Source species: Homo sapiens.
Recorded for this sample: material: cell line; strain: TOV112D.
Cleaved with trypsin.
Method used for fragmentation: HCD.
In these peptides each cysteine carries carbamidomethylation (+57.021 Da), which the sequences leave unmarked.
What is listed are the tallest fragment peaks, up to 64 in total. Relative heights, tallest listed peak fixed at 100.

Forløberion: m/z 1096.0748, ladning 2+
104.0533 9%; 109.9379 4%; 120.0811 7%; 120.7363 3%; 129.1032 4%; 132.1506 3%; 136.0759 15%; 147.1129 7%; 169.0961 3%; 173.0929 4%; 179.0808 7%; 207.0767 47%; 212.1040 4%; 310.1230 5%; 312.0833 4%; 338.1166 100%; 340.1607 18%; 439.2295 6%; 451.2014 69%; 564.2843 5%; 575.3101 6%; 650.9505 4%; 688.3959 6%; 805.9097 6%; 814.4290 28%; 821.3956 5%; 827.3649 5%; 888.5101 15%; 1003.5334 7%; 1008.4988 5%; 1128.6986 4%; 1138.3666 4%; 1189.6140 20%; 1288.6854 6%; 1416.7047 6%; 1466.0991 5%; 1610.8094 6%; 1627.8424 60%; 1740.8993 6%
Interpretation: (carb)-YMLLPNQVWDSIIQQATK, probability 0.90
Elemental formula: C99H155N25O29S
Theoretical neutral mass: 2190.1143 Da
Backbone bonds with an ion: 11 of 17
Source protein: Exportin-1 (XPO1, O14980)
Location: 657-674
Organism: Homo sapiens
Order not fixed by the main ion series: P5-Q7, S11-I12, Q14-T17
Assigned peaks:
104.0533 9% (imm. M); 109.9379 4% (unassigned); 120.0811 7% (unassigned); 120.7363 3% (unassigned); 129.1032 4% (y1-18); 132.1506 3% (unassigned); 136.0759 15% (imm. Y); 147.1129 7% (y1); 169.0961 3% (unassigned); 173.0929 4% (internal AT); 179.0808 7% (a1); 207.0767 47% (b1); 212.1040 4% (internal PN); 310.1230 5% (a2); 312.0833 4% (unassigned); 338.1166 100% (b2); 340.1607 18% (internal PNQ); 439.2295 6% (internal PNQV); 451.2014 69% (b3); 564.2843 5% (b4); 575.3101 6% (y5); 650.9505 4% (unassigned); 688.3959 6% (y6); 805.9097 6% (y14-17^2+); 814.4290 28% (y14^2+); 821.3956 5% (unassigned); 827.3649 5% (unassigned); 888.5101 15% (y8); 1003.5334 7% (y9); 1008.4988 5% (unassigned); 1128.6986 4% (unassigned); 1138.3666 4% (unassigned); 1189.6140 20% (y10); 1288.6854 6% (y11); 1416.7047 6% (unassigned); 1466.0991 5% (unassigned); 1610.8094 6% (y14-17); 1627.8424 60% (y14); 1740.8993 6% (y15)